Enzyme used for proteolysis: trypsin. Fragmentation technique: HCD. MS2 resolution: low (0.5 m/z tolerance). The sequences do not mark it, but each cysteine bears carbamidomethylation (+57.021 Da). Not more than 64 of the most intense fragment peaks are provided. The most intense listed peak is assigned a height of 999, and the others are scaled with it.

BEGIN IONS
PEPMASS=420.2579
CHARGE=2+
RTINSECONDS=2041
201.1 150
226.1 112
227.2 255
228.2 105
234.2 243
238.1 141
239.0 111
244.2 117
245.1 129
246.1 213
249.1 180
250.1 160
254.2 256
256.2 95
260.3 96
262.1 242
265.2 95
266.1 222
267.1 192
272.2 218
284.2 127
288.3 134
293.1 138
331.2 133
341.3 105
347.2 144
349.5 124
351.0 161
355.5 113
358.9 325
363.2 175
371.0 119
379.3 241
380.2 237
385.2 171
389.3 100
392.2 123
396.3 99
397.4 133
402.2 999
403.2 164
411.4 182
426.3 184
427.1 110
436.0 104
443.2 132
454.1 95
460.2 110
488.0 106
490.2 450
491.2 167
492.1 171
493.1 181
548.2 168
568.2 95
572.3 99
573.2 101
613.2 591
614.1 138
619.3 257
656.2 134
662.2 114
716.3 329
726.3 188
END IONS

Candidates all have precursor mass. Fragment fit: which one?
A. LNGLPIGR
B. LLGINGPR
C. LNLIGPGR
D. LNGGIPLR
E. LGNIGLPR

B: LLGINGPR. b and y ions that find a matching peak: 3 for A, 9 for B, 6 for C, 6 for D and 5 for E.

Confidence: fairly confident, 95%
Annotation:
272.2 → y2+ +PR
443.2 → y4+ +NG
613.2 → y6+ +GI
726.3 → y7+ +L
227.2 → b2+ +LL
284.2 → b3+ +G
568.2 → b6+ +ING
266.1 → b3-H2O+
379.3 → b4-H2O+
256.2 → a3+
411.4 → precursor-H2O++
614.1 → y6+ isotope